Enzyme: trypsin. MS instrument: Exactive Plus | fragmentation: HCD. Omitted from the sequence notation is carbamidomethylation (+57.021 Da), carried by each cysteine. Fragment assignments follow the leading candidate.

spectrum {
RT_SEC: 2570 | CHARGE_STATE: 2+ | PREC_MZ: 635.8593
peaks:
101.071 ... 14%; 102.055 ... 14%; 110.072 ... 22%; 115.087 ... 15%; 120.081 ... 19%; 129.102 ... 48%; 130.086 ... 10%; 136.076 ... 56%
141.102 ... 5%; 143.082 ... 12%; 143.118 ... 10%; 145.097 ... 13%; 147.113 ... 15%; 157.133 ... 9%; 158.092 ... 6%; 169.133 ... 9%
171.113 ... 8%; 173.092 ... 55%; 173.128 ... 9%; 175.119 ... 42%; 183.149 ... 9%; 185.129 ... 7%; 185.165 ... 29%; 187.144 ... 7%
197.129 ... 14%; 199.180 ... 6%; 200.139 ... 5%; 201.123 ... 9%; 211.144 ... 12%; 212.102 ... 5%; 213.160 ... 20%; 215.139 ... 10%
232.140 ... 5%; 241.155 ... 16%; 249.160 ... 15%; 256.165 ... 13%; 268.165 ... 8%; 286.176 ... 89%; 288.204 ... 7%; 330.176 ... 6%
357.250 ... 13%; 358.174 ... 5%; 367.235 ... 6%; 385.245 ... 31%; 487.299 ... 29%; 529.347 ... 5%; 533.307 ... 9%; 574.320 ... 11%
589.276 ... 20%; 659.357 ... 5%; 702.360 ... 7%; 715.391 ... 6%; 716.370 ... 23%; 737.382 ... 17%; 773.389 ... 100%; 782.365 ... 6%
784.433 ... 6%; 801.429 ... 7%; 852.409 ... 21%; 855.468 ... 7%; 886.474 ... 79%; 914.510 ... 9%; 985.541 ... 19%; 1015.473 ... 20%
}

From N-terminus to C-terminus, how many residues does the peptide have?
The peptide is 14 residues long.

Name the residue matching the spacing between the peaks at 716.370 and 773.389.
The two peaks differ by 57.019; this matches glycine (G), residue mass 57.021.

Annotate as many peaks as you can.
175.119 is y(1) +R, 487.299 is y(5), 330.176 is y(7)(2+) +GD, 716.370 is y(8) +G, 773.389 is y(9) +G, 886.474 is y(10) +I, 985.541 is y(11) +V, 173.092 is b(2) +TA, 286.176 is b(3) +L, 385.245 is b(4) +V, 158.092 is y(1)-NH3, 268.165 is b(3)-H2O, 367.235 is b(4)-H2O, 145.097 is a(2), 357.250 is a(4), 143.118 is int IG-CO, 157.133 is int AL-CO, 171.113 is int IG, 185.129 is int AL, 185.165 is int LV-CO, 213.160 is int LV, 256.165 is int GVV

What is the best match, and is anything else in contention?
TALVIGGGDGGVVR (99%)